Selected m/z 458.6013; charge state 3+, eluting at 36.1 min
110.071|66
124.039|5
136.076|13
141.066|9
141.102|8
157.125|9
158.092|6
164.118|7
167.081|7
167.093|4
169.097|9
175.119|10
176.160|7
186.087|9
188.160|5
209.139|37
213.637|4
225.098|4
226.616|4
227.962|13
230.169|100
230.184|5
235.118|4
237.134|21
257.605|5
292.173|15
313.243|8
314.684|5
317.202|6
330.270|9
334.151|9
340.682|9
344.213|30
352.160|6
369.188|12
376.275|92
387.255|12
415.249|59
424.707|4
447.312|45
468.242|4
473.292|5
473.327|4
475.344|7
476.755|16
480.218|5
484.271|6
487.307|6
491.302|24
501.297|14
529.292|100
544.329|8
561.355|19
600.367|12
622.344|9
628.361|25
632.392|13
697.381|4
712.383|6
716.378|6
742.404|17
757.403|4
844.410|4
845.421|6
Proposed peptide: (tmt)-NANVNANAK(tmt) (very strong)
Chemical formula: C52[13C]8H102N16[15N]2O18 | Theoretical neutral mass: 1372.7829 Da | Bond coverage: 8 of 8
Peaks accounted for: 376.28: y1, 447.31: y2, 561.36: y3, 632.39: y4, 344.21: b1, 415.25: b2, 529.29: b3, 628.36: b4, 742.40: b5, 544.33: y3-NH3, 387.26: a2, 501.30: a3, 600.37: a4, 158.09: internal-AN-CO, 186.09: internal-AN, 230.17: cleaved tag

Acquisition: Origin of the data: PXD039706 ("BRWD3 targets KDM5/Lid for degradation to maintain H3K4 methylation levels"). The analysed material came from Drosophila melanogaster. Digestion: trypsin. Acquired on Orbitrap Fusion with HCD.